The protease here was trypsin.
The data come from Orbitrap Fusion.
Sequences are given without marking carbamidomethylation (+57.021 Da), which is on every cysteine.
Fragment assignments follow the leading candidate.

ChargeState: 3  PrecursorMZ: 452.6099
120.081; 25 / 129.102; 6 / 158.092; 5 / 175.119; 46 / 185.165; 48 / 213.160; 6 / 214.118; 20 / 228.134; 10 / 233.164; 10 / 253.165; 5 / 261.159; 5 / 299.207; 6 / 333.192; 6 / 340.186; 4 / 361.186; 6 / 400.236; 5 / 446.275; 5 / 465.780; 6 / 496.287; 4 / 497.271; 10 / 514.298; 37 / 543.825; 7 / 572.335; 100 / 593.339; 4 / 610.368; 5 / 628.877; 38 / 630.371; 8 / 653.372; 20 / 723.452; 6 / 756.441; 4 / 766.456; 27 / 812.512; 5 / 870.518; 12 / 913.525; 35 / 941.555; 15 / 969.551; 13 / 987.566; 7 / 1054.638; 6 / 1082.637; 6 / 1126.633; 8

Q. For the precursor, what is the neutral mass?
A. By the relation M = (m/z − 1.00728) × 3, M is 1354.808 Da.

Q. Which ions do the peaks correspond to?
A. 175.119 y(1) +R; 514.298 y(4) +PLE; 465.780 y(7) 2+ +FLR; 543.825 y(9) 2+ +GV; 572.335 y(10) 2+ +G; 628.877 y(11) 2+ +L; 213.160 b(2) +VL; 158.092 y(1)-NH3; 496.287 y(4)-H2O; 497.271 y(4)-NH3; 653.372 y(5)-NH3; 766.456 y(6)-NH3; 913.525 y(7)-NH3; 1126.633 y(10)-NH3; 185.165 a(2); 214.118 int GGV; 228.134 int LGG; 233.164 int FL-CO; 261.159 int FL; 340.186 int PLE; 361.186 int GGVF; 120.081 imm(F)

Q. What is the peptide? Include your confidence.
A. VLGGVFLRPLER (99%)

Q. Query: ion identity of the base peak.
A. m/z 572.335 is due to y(10) 2+, that is, the last 10 residues (GGVFLRPLER), charge 2+.

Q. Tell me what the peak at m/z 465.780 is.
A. Ion y(7) 2+ is the peak at m/z 465.780: the last 7 residues (FLRPLER), charge 2+.